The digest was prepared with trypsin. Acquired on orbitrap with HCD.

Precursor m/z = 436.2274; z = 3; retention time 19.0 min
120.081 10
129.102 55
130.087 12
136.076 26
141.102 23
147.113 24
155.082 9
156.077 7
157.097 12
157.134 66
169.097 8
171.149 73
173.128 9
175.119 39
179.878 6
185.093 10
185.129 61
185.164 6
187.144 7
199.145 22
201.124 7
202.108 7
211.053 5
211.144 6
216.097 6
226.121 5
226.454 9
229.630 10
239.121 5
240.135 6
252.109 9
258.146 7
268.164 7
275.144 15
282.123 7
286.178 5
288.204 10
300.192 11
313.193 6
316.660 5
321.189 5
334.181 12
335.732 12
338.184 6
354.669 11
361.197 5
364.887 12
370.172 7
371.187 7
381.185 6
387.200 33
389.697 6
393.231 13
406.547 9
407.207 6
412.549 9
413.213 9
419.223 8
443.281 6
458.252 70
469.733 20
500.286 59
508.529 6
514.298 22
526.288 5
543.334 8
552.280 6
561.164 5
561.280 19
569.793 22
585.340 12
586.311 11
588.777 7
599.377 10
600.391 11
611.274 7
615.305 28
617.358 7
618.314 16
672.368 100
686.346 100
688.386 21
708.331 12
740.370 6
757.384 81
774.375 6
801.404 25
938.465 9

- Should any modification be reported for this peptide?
  No, nothing to report.

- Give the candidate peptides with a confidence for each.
    APSLHNTQPWR 0.99

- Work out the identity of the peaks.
  458.25  y3
175.12  y1
801.40  y6
141.10  a2
569.79  y9++
469.73  y7++
561.28  y9-NH3++
618.31  y10++
586.31  y4
229.63  y3++
938.47  y7
412.55  y10+++
169.10  b2
361.20  y2